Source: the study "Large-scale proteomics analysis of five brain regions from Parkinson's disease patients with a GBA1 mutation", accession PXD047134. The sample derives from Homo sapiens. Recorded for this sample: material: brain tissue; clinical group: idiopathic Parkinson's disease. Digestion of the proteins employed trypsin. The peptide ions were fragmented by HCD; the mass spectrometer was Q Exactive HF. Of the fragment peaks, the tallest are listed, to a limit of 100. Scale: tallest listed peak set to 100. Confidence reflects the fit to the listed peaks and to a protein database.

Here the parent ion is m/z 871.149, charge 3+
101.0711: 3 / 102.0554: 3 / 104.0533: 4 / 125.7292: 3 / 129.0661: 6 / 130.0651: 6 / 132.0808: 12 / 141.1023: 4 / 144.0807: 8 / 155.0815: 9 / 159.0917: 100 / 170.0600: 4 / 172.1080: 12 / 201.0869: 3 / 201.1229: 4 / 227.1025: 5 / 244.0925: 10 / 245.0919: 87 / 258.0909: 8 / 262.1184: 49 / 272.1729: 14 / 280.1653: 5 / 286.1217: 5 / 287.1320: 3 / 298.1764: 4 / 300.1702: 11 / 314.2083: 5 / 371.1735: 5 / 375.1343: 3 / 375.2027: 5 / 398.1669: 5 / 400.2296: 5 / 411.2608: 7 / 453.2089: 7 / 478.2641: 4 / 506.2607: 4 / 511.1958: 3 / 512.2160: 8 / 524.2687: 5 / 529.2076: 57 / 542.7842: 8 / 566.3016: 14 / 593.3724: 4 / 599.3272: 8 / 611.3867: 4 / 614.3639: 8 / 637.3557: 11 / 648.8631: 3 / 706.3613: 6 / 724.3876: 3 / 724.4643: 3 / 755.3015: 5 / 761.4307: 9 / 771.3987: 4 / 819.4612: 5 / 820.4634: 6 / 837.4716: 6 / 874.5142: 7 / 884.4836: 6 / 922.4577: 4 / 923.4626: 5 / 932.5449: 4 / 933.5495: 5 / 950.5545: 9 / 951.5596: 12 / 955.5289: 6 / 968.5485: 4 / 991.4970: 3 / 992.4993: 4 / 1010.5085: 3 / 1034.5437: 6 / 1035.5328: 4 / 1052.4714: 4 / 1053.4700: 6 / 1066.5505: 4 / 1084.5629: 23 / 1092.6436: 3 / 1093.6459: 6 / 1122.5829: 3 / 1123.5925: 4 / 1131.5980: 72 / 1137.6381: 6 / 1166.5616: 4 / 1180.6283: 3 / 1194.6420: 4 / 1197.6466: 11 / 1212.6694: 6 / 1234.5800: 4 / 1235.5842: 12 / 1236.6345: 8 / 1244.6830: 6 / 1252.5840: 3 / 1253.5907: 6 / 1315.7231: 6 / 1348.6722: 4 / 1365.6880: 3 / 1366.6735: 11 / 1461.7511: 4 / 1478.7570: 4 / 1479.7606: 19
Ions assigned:
y2 +PR 272.1729
y3 +Q 400.2296
y5 +TL 614.3639
y6 +F 761.4307
y7 +L 874.5142
y8 +C(cam) 1034.5437
y9 +P 1131.5980
y9(2+) 566.3016
y10 +L 1244.6830
y11 +A 1315.7231
b9 771.3987
b10 +L 884.4836
b11 +A 955.5289
b12 +E 1084.5629
b13 +L 1197.6466
b12-H2O 1066.5505
b13-NH3 1180.6283
internal-LPC(cam) 371.1735
Imm-Q 101.0711
Imm-E 102.0554
Likeliest peptide: LGSGSVQAALAELVALPC(cam)LFTLQPR
Probability: 99%
Next best: -
Mods: carbamidomethylation on C18; Calculated monoisotopic mass: 2610.4203 Da; Intensity explained: 23%; Cleavages seen: 14 of 24; Source protein: Neurocan core protein (NCAN, O14594); Position in protein: 42-66; Organism: Homo sapiens